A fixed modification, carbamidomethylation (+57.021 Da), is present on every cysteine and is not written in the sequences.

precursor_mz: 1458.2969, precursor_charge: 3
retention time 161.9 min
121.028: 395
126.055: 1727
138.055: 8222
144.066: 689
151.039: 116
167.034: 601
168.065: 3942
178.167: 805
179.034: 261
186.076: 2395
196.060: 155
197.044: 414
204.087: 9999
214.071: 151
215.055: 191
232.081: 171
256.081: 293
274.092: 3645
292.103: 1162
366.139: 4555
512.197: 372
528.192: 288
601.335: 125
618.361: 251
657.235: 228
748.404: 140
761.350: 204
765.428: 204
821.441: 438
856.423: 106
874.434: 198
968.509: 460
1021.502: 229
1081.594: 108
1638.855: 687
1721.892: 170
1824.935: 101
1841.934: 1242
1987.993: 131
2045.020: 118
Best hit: MTQESALIFPFLNK, glycosylated (about 2733 Da of glycan, composition uncertain), taking the precursor as the M+1 isotope peak
Conf.: fairly confident
Measured neutral mass: 4371.869 Da
Ion assignments: y5 618.361; y6 765.428; b7 761.350; b8 874.434; b9 1021.502; y5-17 601.335; y6-17 748.404; b8-18 856.423; HexNAc fragment oxonium 138.055; HexNAc fragment oxonium 144.066; HexNAc-2H2O oxonium 168.065; HexNAc-H2O oxonium 186.076; HexNAc oxonium 204.087; NeuAc-H2O oxonium 274.092; NeuAc oxonium 292.103; HexHexNAc oxonium 366.139; HexHexNAcFuc oxonium 512.197; Hex2HexNAc oxonium 528.192; HexHexNAcNeuAc oxonium 657.235; Y0 1638.855; Y1 1841.934; Y1+Fuc 1987.993; Y2 2045.020

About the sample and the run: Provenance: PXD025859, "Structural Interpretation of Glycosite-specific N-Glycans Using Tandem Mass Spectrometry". The proteins had been digested by trypsin. Acquisition details: instrument Orbitrap Fusion Lumos, fragmentation HCD.